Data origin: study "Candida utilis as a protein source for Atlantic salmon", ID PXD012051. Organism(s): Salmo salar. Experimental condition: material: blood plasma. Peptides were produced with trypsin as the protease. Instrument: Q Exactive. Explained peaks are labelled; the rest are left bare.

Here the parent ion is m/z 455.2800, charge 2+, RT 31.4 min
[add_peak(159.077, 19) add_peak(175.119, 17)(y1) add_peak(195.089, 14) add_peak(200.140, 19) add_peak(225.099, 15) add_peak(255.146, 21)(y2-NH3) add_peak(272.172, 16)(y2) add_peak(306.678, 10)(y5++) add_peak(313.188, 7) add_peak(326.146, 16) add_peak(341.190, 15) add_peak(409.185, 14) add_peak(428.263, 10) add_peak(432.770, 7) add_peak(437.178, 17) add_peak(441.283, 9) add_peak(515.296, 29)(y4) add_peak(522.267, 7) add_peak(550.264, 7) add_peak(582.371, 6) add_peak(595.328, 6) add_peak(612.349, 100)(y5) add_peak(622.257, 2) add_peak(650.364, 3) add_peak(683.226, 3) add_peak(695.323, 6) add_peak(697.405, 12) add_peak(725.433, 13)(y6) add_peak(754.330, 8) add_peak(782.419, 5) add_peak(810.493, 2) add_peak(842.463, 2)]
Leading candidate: LAIPKDPR
Match confidence: 0.99
Modifications: none
Elemental formula: C41H72N12O11
Precursor error: +1.2 ppm
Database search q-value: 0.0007
From protein: Protein c-ets-1-B isoform X1 (LOC106581098, A0ABM3DLY5)
Protein's organism: Salmo salar
Neutral mass: 908.545 Da
Residues whose order the peaks leave open: L1-A2, K5-D6